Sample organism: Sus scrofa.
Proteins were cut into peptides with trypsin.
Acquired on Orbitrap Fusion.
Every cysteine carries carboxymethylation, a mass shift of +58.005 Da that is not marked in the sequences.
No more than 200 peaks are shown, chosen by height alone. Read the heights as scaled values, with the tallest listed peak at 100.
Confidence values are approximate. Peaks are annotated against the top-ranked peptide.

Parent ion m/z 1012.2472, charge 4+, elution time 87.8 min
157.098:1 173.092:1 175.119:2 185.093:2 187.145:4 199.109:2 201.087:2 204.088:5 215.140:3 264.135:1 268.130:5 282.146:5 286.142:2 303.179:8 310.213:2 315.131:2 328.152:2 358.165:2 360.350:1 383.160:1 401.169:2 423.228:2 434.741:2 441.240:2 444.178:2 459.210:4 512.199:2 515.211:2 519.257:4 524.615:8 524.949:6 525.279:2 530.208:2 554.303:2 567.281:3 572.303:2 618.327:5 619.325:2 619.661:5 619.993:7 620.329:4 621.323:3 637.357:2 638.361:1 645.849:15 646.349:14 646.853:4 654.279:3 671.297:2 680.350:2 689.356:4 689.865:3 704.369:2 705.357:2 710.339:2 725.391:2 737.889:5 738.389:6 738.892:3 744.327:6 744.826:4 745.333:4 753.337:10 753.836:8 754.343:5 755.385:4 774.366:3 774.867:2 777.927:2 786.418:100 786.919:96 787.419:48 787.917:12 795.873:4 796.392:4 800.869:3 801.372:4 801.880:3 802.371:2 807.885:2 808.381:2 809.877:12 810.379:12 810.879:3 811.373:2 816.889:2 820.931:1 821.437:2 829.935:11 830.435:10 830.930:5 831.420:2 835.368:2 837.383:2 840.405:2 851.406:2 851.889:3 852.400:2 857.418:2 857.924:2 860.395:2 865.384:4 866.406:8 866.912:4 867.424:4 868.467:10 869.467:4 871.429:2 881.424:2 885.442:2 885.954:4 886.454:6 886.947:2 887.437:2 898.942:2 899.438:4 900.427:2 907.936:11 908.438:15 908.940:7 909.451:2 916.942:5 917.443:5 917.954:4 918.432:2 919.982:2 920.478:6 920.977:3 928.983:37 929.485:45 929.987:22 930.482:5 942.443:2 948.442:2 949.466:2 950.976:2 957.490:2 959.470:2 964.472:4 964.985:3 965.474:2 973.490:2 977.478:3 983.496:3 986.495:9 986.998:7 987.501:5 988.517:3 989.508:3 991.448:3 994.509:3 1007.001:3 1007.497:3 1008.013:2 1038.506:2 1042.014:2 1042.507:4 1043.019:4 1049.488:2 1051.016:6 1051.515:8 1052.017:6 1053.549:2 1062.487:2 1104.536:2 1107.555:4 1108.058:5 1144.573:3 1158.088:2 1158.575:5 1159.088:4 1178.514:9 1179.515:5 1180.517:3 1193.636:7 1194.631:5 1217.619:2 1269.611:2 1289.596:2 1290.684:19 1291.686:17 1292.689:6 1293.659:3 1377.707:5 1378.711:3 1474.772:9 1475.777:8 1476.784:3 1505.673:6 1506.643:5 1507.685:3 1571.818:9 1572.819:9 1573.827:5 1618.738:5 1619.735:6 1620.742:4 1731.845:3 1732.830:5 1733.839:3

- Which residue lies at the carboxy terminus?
  Arginine [R].

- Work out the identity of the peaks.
  y1+ at 175.119 | y3+ at 303.179 | y5+ at 519.257 | y6+ at 618.327 | y7+ at 755.385 | y8+ at 868.467 | y8++ at 434.741 | y9+ at 983.496 | y11+ at 1193.636 | y12+ at 1290.684 | y12++ at 645.849 | y13+ at 1377.707 | y13++ at 689.356 | y14+ at 1474.772 | y14++ at 737.889 | y15+ at 1571.818 | y15++ at 786.418 | y15+++ at 524.615 | y16++ at 829.935 | y18++ at 928.983 | y18+++ at 619.661 | y19++ at 986.495 | y20++ at 1051.016 | y21++ at 1107.555 | y22++ at 1158.088 | b2+ at 201.087 | b3+ at 315.131 | b4+ at 444.178 | b5+ at 515.211 | b7+ at 671.297 | b9+ at 865.384 | b12+ at 1178.514 | b15+ at 1505.673 | b15++ at 753.337 | b16+ at 1618.738 | b16++ at 809.877 | b17+ at 1731.845 | b17++ at 866.406 | b18++ at 916.942 | b19++ at 973.490 | y13-H2O++ at 680.350 | y16-H2O++ at 820.931 | y18-H2O++ at 919.982 | y18-NH3++ at 920.478 | y19-H2O++ at 977.478 | y20-H2O++ at 1042.014 | y20-NH3++ at 1042.507 | b7-NH3+ at 654.279 | b15-H2O++ at 744.327 | b16-H2O++ at 800.869 | b16-NH3++ at 801.372 | b17-H2O++ at 857.418 | b18-H2O++ at 907.936 | b18-NH3++ at 908.438 | b19-H2O++ at 964.472 | b19-NH3++ at 964.985 | a2+ at 173.092 | internal GV at 157.098 | internal PS at 185.093 | internal LT-CO at 187.145 | internal PT at 199.109 | internal LT at 215.140 | internal SPP-H2O at 264.135 | internal PTS-H2O at 268.130 | internal SPP at 282.146 | internal PTS at 286.142 | internal EPT at 328.152 | internal IED at 358.165 | internal DPTS at 401.169 | internal PPLD at 423.228 | internal PTEI at 441.240 | internal TIED at 459.210 | internal PTSPPS at 567.281 | y15+++ iso1 at 524.949 | y15+++ iso2 at 525.279 | y6+ iso1 at 619.325 | y18+++ iso1 at 619.993 | y18+++ iso2 at 620.329 | y12++ iso1 at 646.349 | y12++ iso2 at 646.853 | y14++ iso1 at 738.389 | y14++ iso2 at 738.892 | b15-H2O++ iso1 at 744.826 | b15-H2O++ iso2 at 745.333 | b15++ iso1 at 753.836 | b15++ iso2 at 754.343 | y15++ iso1 at 786.919 | y15++ iso2 at 787.419 | y15++ iso3 at 787.917 | b16-NH3++ iso1 at 801.880 | b16++ iso1 at 810.379 | b16++ iso2 at 810.879 | y16-H2O++ iso1 at 821.437 | y16++ iso1 at 830.435 | y16++ iso2 at 830.930 | b17-H2O++ iso1 at 857.924 | b17++ iso1 at 866.912 | y8+ iso1 at 869.467 | b18-NH3++ iso1 at 908.940 | b18++ iso1 at 917.443 | y18-NH3++ iso1 at 920.977 | y18++ iso1 at 929.485 | y18++ iso2 at 929.987 | y18++ iso3 at 930.482 | y19++ iso1 at 986.998 | y19++ iso2 at 987.501 | y20++ iso1 at 1051.515 | y20++ iso2 at 1052.017 | y21++ iso1 at 1108.058 | b12+ iso1 at 1179.515 | b12+ iso2 at 1180.517 | y11+ iso1 at 1194.631 | y12+ iso1 at 1291.686 | y12+ iso2 at 1292.689 | y13+ iso1 at 1378.711 | y14+ iso1 at 1475.777 | y14+ iso2 at 1476.784 | y15+ iso1 at 1572.819 | y15+ iso2 at 1573.827 | b16+ iso1 at 1619.735 | b16+ iso2 at 1620.742

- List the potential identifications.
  {"AENEAGVGHPSEPTEILTIEDPTSPPSPPLDLHVTDAGR": 0.99}

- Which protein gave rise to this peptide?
  Titin (A0A480SN35), residues 9035 to 9073; number of other genes with the same peptide: 18.